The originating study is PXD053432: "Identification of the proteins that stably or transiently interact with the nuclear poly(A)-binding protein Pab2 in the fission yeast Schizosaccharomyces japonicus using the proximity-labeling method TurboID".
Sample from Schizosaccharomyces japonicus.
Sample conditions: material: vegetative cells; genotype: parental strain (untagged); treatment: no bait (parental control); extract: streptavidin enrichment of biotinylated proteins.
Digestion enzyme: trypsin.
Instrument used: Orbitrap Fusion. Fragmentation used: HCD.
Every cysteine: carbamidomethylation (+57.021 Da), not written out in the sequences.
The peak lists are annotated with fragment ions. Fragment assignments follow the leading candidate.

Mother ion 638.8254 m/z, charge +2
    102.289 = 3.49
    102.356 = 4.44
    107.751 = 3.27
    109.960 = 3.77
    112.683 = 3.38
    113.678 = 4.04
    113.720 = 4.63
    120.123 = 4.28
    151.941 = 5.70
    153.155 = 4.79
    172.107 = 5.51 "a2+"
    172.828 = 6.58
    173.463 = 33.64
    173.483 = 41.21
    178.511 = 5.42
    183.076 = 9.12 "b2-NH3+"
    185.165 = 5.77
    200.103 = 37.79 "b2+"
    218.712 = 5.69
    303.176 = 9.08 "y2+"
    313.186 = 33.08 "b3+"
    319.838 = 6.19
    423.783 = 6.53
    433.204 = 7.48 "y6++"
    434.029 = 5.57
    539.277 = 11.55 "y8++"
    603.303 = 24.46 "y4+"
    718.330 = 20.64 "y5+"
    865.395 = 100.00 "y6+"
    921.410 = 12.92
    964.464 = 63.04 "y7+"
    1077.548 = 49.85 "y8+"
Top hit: AQLVFDYHQR
Chance of being right: 0.99
Chemical formula: C58H85N17O16
Theoretical neutral mass: 1275.6360 Da
Backbone bonds with an ion: 6 of 9
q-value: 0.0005
Organism: Schizosaccharomyces japonicus
Order not fixed by the main ion series: A1-Q2, Y7-H8, Q9-R10